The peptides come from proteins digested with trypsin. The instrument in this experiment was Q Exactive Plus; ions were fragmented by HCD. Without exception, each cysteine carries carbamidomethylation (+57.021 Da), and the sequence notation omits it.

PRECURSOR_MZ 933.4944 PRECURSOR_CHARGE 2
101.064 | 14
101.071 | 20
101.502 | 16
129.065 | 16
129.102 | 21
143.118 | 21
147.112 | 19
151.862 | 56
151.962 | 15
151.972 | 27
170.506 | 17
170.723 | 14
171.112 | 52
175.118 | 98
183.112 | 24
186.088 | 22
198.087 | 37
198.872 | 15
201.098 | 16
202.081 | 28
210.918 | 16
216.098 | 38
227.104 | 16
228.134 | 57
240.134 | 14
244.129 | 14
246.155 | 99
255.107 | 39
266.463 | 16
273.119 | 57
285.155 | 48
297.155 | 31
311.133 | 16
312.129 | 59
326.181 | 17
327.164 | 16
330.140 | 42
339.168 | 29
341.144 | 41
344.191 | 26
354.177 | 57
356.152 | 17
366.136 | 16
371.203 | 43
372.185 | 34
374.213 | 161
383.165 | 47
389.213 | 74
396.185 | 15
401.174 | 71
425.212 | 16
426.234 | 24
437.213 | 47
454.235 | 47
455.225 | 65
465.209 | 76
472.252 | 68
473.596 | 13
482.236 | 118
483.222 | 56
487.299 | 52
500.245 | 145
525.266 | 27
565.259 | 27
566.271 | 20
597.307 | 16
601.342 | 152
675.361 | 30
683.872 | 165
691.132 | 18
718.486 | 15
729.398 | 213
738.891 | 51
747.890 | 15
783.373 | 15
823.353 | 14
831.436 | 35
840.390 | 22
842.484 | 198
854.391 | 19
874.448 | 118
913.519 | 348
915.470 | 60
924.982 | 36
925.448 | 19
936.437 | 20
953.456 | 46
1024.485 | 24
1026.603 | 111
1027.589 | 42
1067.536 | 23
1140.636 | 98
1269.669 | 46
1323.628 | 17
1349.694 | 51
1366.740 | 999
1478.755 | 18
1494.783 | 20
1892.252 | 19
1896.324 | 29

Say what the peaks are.
175.118 is y1 +R; 246.155 is y2 +A; 374.213 is y3 +Q; 487.299 is y4 +I; 601.342 is y5 +N; 729.398 is y6 +Q; 842.484 is y7 +L; 913.519 is y8 +A; 1026.603 is y9 +L; 1140.636 is y10 +N; 1269.669 is y11 +E; 1366.740 is y12 +P; 683.872 is y12²⁺; 1494.783 is y13 +Q; 171.112 is b2 +VA; 228.134 is b3 +G; 285.155 is b4 +G; 372.185 is b5 +S; 500.245 is b6 +Q; 840.390 is b9 +PEN; 953.456 is b10 +L; 1349.694 is y12-NH3; 675.361 is y12-NH3²⁺; 738.891 is y13-H2O²⁺; 354.177 is b5-H2O; 482.236 is b6-H2O; 483.222 is b6-NH3; 823.353 is b9-NH3; 936.437 is b10-NH3; 143.118 is a2; 344.191 is a5; 472.252 is a6; 924.982 is parent-NH3²⁺; 129.065 is internal AG; 186.088 is internal AGG; 198.087 is internal SQ-H2O; 202.081 is internal GGS; 216.098 is internal SQ; 227.104 is internal PE; 255.107 is internal GSQ-H2O; 273.119 is internal GSQ; 330.140 is internal GGSQ; 341.144 is internal PEN; 525.266 is internal PENLA; 101.071 is Imm-Q

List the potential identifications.
VAGGSQPENLALQNIQAR
Estimated probability: 0.99
Alternative assignments: none

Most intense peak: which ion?
The ion observed at m/z 1366.740 is y12. It represents the last 12 residues (PENLALQNIQAR), charge 1+.